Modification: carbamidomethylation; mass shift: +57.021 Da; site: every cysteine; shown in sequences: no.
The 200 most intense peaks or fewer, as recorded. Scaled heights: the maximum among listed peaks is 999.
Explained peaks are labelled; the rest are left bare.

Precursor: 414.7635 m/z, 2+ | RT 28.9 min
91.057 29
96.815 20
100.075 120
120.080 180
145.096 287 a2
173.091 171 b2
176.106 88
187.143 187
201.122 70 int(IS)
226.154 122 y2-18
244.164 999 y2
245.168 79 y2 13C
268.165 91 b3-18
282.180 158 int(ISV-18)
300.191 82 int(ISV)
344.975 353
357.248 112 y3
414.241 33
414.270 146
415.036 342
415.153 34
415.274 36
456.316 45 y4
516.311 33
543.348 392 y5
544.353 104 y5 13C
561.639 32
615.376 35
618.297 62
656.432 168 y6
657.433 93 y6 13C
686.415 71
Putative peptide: ATISVLPK 0.99
Chemical formula: C38H69N9O11
Calculated monoisotopic mass: 827.5117 Da
Precursor error: +1.0 ppm
Explained intensity: 62%
Bonds covered: 5 of 7
From protein: Flavin-binding monooxygenase (MSMEI_1992, I7FI54)
Organism: Mycolicibacterium smegmatis

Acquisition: Sample from Mycolicibacterium smegmatis. The sample: material: cells; genotype: ApeB-FLAG; treatment: anhydrotetracycline induction; dose: 10 ng/mL anhydrotetracycline; time: stationary phase (24 h); medium: Middlebrook 7H9 with 0.2% glycerol and 0.05% Tween 80; extract: anti-FLAG immunoprecipitation eluate. Proteins were subjected to digestion with trypsin. Spectra were recorded on Orbitrap Fusion Lumos using HCD fragmentation.